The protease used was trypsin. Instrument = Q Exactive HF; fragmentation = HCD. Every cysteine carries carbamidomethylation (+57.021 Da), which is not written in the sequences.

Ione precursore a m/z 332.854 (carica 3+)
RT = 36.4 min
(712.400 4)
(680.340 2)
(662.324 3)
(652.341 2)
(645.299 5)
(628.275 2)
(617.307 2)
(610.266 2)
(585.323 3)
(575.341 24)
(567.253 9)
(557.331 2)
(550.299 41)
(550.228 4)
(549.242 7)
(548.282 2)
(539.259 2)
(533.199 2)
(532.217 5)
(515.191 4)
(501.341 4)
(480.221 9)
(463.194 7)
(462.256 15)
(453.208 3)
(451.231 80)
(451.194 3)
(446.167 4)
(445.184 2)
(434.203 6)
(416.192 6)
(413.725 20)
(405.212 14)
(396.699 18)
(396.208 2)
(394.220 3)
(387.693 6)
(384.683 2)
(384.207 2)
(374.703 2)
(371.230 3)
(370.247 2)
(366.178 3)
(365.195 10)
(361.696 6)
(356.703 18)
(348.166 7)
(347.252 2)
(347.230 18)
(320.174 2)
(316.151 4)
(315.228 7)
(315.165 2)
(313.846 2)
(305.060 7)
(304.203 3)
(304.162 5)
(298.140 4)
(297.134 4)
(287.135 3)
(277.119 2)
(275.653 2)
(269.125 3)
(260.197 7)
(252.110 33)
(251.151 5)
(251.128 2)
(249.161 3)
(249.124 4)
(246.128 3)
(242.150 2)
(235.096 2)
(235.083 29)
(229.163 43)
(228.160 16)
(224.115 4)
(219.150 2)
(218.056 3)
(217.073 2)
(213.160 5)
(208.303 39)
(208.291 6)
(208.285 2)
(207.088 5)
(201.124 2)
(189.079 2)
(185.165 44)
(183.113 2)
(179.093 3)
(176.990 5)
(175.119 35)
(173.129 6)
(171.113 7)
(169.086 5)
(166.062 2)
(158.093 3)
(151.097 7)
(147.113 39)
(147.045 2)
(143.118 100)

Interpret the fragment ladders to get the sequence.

Since the precursor at m/z 332.854 has charge 3+, its neutral mass is 995.540 Da.

y-ion ladder, read starting at the C-terminus, from H2O plus a proton (19.018):
y1 147.113: +128.095 = K
y2 260.197: +113.084 = L/I
y3 347.230: +87.033 = S
y4 462.256: +115.026 = D
y5 575.341: +113.085 = L/I
y6 712.400: +137.059 = H
Interval from the last y ion to the full peptide (MH+): 284.15 = possibly Q + R (order not shown)

From these steps alone: [284.15 Da]HLDSLK. I and L are not distinguished.

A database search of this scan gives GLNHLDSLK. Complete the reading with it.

GLN accounts for the 284.15 gap (calc. 284.148).
Calculated mass 995.540 Da; observed 995.540 Da.

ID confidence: 0.99
Peak labels: 143.12 -> a2, 147.11 -> y1, 171.11 -> b2, 260.20 -> y2, 298.14 -> internal LDS-H2O, 313.85 -> y8+++, 316.15 -> internal LDS, 347.23 -> y3, 356.70 -> y6++, 365.20 -> internal LNH, 366.18 -> internal HLD, 405.21 -> y7-NH3++, 413.73 -> y7++, 453.21 -> internal HLDS, 462.26 -> y4, 480.22 -> internal NHLD, 557.33 -> y5-H2O, 575.34 -> y5, 712.40 -> y6